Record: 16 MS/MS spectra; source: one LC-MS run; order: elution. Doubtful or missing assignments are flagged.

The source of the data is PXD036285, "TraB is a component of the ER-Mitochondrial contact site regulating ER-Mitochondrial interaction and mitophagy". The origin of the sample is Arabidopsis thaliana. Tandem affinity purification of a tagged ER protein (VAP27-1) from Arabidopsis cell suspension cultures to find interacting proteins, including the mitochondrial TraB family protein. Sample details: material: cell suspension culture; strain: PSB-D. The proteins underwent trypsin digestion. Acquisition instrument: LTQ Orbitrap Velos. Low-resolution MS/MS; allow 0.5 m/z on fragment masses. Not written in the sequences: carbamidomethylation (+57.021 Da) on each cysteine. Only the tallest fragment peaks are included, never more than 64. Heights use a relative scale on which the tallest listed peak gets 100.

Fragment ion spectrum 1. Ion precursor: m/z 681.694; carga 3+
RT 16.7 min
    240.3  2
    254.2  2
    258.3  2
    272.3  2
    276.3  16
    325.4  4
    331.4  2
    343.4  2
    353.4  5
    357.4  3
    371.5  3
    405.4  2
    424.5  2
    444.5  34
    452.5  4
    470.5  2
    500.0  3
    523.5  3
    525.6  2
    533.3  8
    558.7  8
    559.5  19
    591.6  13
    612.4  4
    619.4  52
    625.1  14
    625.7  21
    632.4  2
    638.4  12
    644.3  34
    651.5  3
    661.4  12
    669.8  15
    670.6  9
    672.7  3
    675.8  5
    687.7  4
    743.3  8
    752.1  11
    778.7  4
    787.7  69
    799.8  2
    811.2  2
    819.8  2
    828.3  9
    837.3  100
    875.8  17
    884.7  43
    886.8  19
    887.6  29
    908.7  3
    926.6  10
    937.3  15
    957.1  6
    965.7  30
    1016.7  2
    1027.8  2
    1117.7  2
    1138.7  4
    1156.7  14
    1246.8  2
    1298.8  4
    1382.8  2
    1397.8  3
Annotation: y2 +TR at 276.3, y3 +E at 405.4, y4 +Q at 533.3, y5 +K at 661.4, y5++ at 331.4, y7 +PE at 887.6, y7++ at 444.5, y8 +E at 1016.7, y9 +T at 1117.7, y9++ at 559.5, y10 +E at 1246.8, y12++ +QK at 752.1, y13++ +A at 787.7, y13+++ at 525.6, y14++ +V at 837.3, y15++ +V at 886.8, y15+++ at 591.6, y16++ +T at 937.3, y16+++ at 625.1, y17++ +G at 965.7, y17+++ at 644.3, b3 +IGT at 272.3, b4 +V at 371.5, b5 +V at 470.5, b9 at 926.6, b10 +T at 1027.8, b11 +E at 1156.7, b13 +PE at 1382.8, b16++ +KQE at 884.7, y2-H2O at 258.3, y14-H2O++ at 828.3, y17-H2O+++ at 638.4, b3-H2O at 254.2, b4-H2O at 353.4, b5-H2O at 452.5, b6-H2O at 523.5, b7-H2O at 651.5, b9-H2O at 908.7, b11-H2O at 1138.7, b16-H2O++ at 875.8, y12-H2O++ or y12-NH3++ at 743.3
First choice: IGTVVAQKETEPEKQETR
Posterior probability: 99%
Other contenders: n/a
Calculated mass: 2042.0644 Da

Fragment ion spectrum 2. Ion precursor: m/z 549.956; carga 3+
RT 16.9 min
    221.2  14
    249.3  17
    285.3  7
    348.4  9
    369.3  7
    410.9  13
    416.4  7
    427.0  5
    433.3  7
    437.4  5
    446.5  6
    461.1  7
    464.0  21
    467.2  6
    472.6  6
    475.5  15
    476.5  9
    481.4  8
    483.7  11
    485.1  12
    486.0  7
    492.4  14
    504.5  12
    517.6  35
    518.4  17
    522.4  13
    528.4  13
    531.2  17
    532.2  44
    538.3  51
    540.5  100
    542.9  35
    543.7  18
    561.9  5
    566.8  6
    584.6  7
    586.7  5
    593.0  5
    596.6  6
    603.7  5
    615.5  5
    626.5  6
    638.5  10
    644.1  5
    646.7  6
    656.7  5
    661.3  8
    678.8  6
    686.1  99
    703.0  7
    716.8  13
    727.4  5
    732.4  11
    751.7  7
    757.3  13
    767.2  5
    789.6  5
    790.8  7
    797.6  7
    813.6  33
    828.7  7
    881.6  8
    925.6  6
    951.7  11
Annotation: y5 at 615.5, y6 +A at 686.1, y7 +A at 757.3, y8 +A at 828.7, y9++ +H at 483.7, b4 at 369.3, b9++ at 410.9, b12++ +AAA at 517.6, b13++ +V at 566.8
First choice: SGHSSGAVHAAAVQIQK
Posterior probability: 99%
Other contenders: n/a
Calculated mass: 1646.8489 Da

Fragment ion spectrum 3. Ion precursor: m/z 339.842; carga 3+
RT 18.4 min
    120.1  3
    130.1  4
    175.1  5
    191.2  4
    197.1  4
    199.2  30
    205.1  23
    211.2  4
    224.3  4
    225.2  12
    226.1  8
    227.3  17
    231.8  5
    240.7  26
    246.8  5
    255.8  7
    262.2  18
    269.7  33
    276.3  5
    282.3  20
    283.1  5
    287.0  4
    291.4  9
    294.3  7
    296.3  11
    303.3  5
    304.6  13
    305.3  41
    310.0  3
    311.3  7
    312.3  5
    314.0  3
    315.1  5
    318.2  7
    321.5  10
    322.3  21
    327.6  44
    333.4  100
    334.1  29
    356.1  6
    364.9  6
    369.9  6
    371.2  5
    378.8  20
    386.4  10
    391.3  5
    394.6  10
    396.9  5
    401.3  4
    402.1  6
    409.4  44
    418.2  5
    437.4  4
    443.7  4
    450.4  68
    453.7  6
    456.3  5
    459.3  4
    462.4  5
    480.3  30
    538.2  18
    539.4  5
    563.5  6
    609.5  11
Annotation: y2 +SR at 262.2, y4 +AF at 480.3, y4++ at 240.7, b2 +SH at 225.2, b3 +A at 296.3, b5++ +IE at 269.7, b7++ +AF at 378.8, b4++ or y3++ at 205.1, y5++ or b6++ at 305.3, y3 or b4 at 409.4, y5 or b6 at 609.5, p-H2O+++ at 334.1, Imm-F at 120.1
First choice: SHAIEAFSR
Posterior probability: 99%
Other contenders: n/a
Calculated mass: 1016.5039 Da | Taxon: Arabidopsis thaliana

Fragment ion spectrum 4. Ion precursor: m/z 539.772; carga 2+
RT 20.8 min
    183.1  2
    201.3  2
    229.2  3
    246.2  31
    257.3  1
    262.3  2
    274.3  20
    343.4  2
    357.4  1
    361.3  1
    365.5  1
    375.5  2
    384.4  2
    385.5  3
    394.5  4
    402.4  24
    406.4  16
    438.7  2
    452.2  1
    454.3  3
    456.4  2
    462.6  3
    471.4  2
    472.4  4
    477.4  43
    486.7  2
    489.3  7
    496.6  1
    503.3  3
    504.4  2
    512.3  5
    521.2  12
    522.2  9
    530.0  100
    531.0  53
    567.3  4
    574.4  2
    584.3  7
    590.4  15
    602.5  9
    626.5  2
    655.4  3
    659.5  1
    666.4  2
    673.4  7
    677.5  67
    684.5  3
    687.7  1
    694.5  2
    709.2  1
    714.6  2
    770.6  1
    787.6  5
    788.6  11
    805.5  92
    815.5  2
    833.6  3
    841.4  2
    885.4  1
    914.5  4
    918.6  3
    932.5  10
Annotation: y3 +CVK at 406.4, y4 +A at 477.4, y5 +L at 590.4, y6 +S at 677.5, y7 +Q at 805.5, y8 +L at 918.6, b2 +CL at 274.3, b3 +Q at 402.4, b4 +S at 489.3, b5 +L at 602.5, b6 +A at 673.4, b7 +C at 833.6, b8 +V at 932.5, y2-NH3 at 229.2, y7-H2O at 787.6, y7-NH3 at 788.6, b4-NH3 at 472.4, b5-H2O at 584.3, b6-H2O at 655.4, b8-H2O at 914.5, y2 or a2 at 246.2
First choice: CLQSLACVK
Posterior probability: 99%
Other contenders: n/a
Calculated mass: 1077.5311 Da | Taxon: Arabidopsis thaliana

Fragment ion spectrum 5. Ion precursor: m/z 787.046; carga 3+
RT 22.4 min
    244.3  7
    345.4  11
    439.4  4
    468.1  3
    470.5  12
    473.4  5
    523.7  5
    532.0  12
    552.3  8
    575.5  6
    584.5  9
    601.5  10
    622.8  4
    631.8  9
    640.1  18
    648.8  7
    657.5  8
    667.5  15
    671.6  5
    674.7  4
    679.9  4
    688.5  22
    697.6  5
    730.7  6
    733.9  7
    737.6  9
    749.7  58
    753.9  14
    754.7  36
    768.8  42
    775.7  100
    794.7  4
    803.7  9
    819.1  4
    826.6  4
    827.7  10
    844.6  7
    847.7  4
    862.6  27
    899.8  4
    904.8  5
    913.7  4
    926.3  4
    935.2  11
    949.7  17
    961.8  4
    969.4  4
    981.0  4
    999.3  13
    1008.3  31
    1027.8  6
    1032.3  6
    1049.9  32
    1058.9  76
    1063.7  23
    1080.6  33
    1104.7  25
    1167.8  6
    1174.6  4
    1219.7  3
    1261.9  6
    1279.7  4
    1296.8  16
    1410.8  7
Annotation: y2 +PK at 244.3, y3 +T at 345.4, y4 +Q at 473.4, y5 +Q at 601.5, y6 +S at 688.5, y7 +S at 775.7, y8 +S at 862.6, y9 +S at 949.7, y10 +N at 1063.7, y12 +SE at 1279.7, y15++ +PTQ at 803.7, y17++ +DS at 904.8, b4 at 439.4, b6 +ID at 667.5, b10 at 1080.6, b11 +S at 1167.8, b12 +E at 1296.8, b13 +N at 1410.8, b14++ +S at 749.7, b19++ at 1008.3, b20++ +T at 1058.9, y8-H2O at 844.6, y15-H2O++ at 794.7, b11-H2O++ at 575.5, b12-H2O++ at 640.1, b16-H2O++ at 827.7, b18-H2O++ at 935.2, b19-H2O++ at 999.3, b20-H2O++ at 1049.9, b11++ or y5-NH3 at 584.5, b7 or y14++ at 754.7
First choice: LPLDIDSPTQSENSSSSQQTPK
Posterior probability: 99%
Other contenders: n/a
Calculated mass: 2358.1187 Da

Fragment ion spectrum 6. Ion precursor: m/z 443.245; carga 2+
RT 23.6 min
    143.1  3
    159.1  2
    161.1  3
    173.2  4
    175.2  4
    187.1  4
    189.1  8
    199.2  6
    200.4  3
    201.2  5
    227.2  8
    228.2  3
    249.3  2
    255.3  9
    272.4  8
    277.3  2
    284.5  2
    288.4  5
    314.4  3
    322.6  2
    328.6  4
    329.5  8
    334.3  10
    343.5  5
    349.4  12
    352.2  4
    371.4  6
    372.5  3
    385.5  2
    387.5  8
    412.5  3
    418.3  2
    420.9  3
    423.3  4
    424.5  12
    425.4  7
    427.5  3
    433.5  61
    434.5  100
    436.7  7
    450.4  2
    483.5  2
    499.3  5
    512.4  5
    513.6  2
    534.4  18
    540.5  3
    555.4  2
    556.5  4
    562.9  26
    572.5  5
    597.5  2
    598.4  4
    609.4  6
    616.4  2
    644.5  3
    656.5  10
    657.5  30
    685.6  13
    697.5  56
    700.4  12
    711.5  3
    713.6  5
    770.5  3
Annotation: y1 +R at 175.2, y2 +L at 288.4, y3 +V at 387.5, y4 +F at 534.4, y5 +Y at 697.5, y5++ at 349.4, b2 +ST at 189.1, b3 +Y at 352.2, b4 +F at 499.3, b5 +V at 598.4, b6 +L at 711.5, b3-H2O at 334.3, a2 at 161.1, p-H2O++ at 434.5
First choice: STYFVLR
Posterior probability: 98%
Other contenders: n/a
Calculated mass: 884.4756 Da

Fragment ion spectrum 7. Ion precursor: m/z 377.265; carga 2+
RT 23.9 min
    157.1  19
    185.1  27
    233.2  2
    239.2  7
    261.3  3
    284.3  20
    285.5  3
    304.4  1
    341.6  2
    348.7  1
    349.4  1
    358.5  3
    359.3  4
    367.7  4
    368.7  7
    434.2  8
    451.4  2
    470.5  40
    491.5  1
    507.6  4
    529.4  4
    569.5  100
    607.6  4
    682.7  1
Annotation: y4 at 470.5, y5 +V at 569.5, b2 +AL at 185.1, b3 +V at 284.3, b6 +PIL at 607.6, a2 at 157.1
First choice: ALVPILK
Posterior probability: 95%
Other contenders: n/a
Calculated mass: 752.5160 Da

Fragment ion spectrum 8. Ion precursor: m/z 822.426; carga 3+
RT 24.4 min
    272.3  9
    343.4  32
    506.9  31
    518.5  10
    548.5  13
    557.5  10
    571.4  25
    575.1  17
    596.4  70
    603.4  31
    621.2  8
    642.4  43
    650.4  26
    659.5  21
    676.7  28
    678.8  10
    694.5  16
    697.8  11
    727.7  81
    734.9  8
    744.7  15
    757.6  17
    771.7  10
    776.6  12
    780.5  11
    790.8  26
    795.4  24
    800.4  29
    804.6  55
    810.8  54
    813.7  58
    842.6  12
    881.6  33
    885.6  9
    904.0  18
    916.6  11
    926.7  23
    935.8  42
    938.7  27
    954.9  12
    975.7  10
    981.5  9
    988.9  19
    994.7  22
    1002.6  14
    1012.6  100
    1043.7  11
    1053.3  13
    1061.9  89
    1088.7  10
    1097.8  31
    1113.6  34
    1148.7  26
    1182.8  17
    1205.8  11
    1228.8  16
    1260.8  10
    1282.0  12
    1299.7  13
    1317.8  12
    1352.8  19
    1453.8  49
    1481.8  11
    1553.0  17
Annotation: y2 +PR at 272.3, y3 +A at 343.4, y6 +PGV at 596.4, y10 at 1012.6, y10++ at 506.9, y11 +T at 1113.6, y11++ at 557.5, y12 +F at 1260.8, y13 +G at 1317.8, y13++ at 659.5, b5 at 571.4, b6 +A at 642.4, b9 +PAA at 881.6, b10 +G at 938.7, b11++ +P at 518.5, b12 +I at 1148.7, b12++ at 575.1, b13 +G at 1205.8, b13++ at 603.4, b14 +F at 1352.8, b15 +T at 1453.8, b15++ at 727.7, b19++ at 935.8, b22++ +PGV at 1061.9, b23++ +A at 1097.8, y10-H2O at 994.7, y13-H2O at 1299.7, y13-H2O++ at 650.4, b19-H2O++ at 926.7, b22-H2O++ at 1053.3, b23-H2O++ at 1088.7
First choice: M[Oxidation]PQVVAPAAGPIGFTPM[Oxidation]ATPGVAPR
Posterior probability: 99%
Other contenders: n/a
Calculated mass: 2464.2607 Da

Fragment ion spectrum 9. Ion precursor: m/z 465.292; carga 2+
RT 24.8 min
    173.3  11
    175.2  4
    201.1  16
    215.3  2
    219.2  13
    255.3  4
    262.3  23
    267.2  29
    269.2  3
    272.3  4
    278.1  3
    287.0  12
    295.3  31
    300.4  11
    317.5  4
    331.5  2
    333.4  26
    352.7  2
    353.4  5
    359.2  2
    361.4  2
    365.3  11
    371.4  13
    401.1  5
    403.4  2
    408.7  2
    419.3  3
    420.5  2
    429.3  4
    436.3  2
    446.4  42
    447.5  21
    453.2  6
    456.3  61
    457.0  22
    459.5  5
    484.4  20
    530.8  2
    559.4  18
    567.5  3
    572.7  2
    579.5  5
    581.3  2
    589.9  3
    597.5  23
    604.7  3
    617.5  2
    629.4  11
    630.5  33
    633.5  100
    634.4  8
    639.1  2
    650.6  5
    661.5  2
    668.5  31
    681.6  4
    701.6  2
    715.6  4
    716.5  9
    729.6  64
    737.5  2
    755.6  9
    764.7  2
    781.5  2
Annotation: y1 +R at 175.2, y2 +S at 262.3, y3 +A at 333.4, y4 +I at 446.4, y5 +L at 559.4, y6 +A at 630.5, y7 +V at 729.6, y7++ at 365.3, b2 +SI at 201.1, b3 +V at 300.4, b4 +A at 371.4, b5 +L at 484.4, b6 +I at 597.5, b7 +A at 668.5, b8 +S at 755.6, b4-H2O at 353.4, b6-H2O at 579.5, b7-H2O at 650.6, b8-H2O at 737.5, a2 at 173.3, a3 at 272.3, p-H2O++ at 456.3
First choice: SIVALIASR
Posterior probability: 99%
Other contenders: n/a
Calculated mass: 928.5706 Da

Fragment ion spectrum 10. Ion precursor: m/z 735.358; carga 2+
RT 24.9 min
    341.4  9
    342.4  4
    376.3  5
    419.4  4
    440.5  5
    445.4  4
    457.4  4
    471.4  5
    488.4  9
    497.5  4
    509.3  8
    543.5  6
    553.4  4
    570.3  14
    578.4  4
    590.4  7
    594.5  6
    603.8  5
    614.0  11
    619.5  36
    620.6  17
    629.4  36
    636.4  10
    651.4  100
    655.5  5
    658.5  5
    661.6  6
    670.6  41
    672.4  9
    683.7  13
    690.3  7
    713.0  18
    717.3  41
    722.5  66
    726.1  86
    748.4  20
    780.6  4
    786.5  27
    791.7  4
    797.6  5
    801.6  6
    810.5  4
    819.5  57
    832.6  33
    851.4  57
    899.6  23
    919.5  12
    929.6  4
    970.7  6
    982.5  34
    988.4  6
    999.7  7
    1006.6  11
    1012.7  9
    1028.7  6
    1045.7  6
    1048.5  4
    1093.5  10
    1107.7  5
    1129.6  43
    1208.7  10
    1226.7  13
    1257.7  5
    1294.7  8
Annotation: y5 at 651.4, y6 +A at 722.5, y7 +E at 851.4, y8 +M at 982.5, y9 +F at 1129.6, y10 +Q at 1257.7, y10++ at 629.4, b3 +VLQ at 341.4, b4 +F at 488.4, b5 +M at 619.5, b6 +E at 748.4, b7 +A at 819.5, b9 +PE at 1045.7, b10 +Y at 1208.7, b4-NH3 at 471.4, b7-H2O at 801.6, b8-NH3 at 899.6, p-H2O++ at 726.1, b5 isotope at 620.6
First choice: VLQFMEAPEYSR
Posterior probability: 99%
Other contenders: n/a
Calculated mass: 1468.7021 Da

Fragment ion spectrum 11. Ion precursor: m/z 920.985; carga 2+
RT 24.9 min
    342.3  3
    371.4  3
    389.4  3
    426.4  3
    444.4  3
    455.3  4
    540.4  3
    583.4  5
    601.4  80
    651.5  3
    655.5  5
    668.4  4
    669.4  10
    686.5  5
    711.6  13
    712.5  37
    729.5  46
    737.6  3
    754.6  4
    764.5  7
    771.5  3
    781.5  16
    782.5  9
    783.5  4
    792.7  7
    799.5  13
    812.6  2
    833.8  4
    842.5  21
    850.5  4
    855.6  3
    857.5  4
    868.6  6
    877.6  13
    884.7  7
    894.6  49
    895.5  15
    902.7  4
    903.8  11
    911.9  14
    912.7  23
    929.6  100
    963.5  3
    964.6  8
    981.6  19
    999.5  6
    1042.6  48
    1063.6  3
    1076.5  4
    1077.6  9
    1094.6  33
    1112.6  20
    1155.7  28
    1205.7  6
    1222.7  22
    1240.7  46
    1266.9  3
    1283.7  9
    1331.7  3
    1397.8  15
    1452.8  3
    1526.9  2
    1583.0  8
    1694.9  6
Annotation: y3 +ELK at 389.4, y5 +PD at 601.4, y6 +Q at 729.5, y7 +I at 842.5, y8 +S at 929.6, y9 +I at 1042.6, y10 +L at 1155.7, y11 +Q at 1283.7, y12 +N at 1397.8, y13 +E at 1526.9, b5 at 444.4, b7 +NQ at 686.5, b8 +L at 799.5, b10 +IS at 999.5, b11 +I at 1112.6, b12 +Q at 1240.7, b14 +PD at 1452.8, b16 +EL at 1694.9, y3-H2O at 371.4, y5-H2O at 583.4, y11-NH3 at 1266.9, b5-H2O at 426.4, b6-H2O at 540.4, b7-H2O at 668.4, b7-NH3 at 669.4, b8-H2O at 781.5, b9-H2O at 894.6, b10-H2O at 981.6, b11-H2O at 1094.6, b12-H2O at 1222.7, a8 at 771.5, p-H2O++ at 911.9
First choice: TGVGENQLISIQPDELK
Posterior probability: 99%
Other contenders: n/a
Calculated mass: 1839.9578 Da | Taxon: Arabidopsis thaliana

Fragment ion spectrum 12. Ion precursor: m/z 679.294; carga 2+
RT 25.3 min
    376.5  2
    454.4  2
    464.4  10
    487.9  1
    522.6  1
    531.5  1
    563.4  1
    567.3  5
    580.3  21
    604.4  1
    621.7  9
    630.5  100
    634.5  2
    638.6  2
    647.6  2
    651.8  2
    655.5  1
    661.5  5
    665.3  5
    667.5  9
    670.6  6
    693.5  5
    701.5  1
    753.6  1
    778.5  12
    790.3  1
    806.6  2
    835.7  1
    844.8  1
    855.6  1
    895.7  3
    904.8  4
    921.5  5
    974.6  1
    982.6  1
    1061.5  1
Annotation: y4 at 580.3, y5 +L at 693.5, b5 at 665.3, b6 +L at 778.5, b7-NH3 at 921.5, p-H2O++ at 670.6
First choice: YNCQVLCMNR
Posterior probability: 60%
Other contenders: n/a

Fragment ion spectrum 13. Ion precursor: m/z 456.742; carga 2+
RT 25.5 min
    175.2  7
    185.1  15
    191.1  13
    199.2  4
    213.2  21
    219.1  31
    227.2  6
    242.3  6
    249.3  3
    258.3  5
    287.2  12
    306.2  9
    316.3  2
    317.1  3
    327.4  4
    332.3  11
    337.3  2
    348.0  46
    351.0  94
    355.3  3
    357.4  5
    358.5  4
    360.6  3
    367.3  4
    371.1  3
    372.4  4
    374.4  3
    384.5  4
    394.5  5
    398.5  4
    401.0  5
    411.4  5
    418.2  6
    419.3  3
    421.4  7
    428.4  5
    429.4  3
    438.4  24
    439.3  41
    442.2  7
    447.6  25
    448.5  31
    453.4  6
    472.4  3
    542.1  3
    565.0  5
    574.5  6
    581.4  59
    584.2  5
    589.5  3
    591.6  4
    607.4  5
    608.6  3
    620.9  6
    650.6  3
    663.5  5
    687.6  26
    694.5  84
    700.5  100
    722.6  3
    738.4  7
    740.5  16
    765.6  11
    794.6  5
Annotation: y1 +R at 175.2, y2 +M at 306.2, y3 +F at 453.4, y4 +Q at 581.4, y5 +I at 694.5, y5++ at 348.0, y6 +A at 765.6, b2 +FA at 219.1, b3 +I at 332.3, b5 +QF at 607.4, b6 +M at 738.4, b5-H2O at 589.5, a2 at 191.1, p-H2O++ at 447.6
First choice: FAIQFMR
Posterior probability: 99%
Other contenders: n/a
Calculated mass: 911.4687 Da

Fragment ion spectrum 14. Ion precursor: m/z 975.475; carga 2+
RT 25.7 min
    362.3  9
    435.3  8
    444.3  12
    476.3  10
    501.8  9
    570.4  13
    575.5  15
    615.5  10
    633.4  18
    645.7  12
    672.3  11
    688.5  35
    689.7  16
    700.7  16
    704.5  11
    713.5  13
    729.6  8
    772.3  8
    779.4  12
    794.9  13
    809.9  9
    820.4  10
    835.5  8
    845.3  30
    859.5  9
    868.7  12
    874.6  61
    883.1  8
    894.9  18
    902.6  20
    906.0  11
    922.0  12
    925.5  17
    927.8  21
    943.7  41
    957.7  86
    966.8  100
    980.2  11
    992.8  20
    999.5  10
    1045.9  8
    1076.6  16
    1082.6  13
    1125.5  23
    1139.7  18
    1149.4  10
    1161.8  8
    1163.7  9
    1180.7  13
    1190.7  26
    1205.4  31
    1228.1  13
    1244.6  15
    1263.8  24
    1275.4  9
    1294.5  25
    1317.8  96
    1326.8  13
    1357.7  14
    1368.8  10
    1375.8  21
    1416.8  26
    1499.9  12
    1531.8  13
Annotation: y4 at 362.3, y5 +N at 476.3, y6 +V at 575.5, y7 +I at 688.5, y9 +GE at 874.6, y14 at 1317.8, y15 +V at 1416.8, b4 at 435.3, b6 +VV at 633.4, b11 at 1076.6, b14 +GEI at 1375.8, b6-H2O at 615.5, b8-H2O at 729.6, b13-H2O at 1244.6, b14-H2O at 1357.7, p-H2O++ at 966.8, y7 isotope at 689.7
First choice: TFADVVGGDDVGEIVNGGTK
Posterior probability: 90%
Other contenders: n/a
Calculated mass: 1948.9378 Da

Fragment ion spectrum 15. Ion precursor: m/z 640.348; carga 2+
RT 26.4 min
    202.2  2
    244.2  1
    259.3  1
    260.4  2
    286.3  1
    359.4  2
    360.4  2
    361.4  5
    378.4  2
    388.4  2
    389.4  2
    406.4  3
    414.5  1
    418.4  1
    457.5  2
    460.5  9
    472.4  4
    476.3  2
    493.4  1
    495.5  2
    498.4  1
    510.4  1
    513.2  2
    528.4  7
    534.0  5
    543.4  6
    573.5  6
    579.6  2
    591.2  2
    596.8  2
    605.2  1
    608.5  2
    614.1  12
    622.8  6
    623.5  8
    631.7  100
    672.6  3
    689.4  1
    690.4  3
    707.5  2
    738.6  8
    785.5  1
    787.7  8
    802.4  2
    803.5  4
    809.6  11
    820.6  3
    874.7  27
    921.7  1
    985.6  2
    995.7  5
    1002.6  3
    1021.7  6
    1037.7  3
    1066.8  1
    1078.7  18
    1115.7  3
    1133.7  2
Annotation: y2 +LK at 260.4, y3 +V at 359.4, y4 +T at 460.5, y5 +I at 573.5, y6 +V at 672.6, y7 +D at 787.7, y8 +S at 874.7, y9 +F at 1021.7, y10 +G at 1078.7, b4 at 406.4, b7 +SDV at 707.5, b8 +I at 820.6, b11 +TVL at 1133.7, b4-NH3 at 389.4, b7-NH3 at 690.4, b8-NH3 at 803.5, b10-H2O at 1002.6, b11-H2O at 1115.7, a4 at 378.4, p-H2O++ at 631.7
First choice: SNGFSDVITVLK
Posterior probability: 99%
Other contenders: n/a
Calculated mass: 1278.6820 Da

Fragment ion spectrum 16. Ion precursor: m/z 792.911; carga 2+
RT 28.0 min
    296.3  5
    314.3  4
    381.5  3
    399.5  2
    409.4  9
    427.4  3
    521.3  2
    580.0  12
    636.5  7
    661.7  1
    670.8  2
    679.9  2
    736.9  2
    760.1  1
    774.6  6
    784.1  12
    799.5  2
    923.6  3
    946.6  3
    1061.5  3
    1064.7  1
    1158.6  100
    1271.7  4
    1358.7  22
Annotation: y5 at 521.3, y8 +FYD at 946.6, y9 +D at 1061.5, y10 +P at 1158.6, y10++ at 580.0, y11 +L at 1271.7, y12 +S at 1358.7, y12++ at 679.9, b3 +LLS at 314.3, b4 +L at 427.4, b9 at 1064.7, b3-H2O at 296.3, b4-H2O at 409.4, a4 at 399.5, p-H2O++ at 784.1
First choice: LLSLPDFYDSSISK
Posterior probability: 99%
Other contenders: n/a
Calculated mass: 1583.8083 Da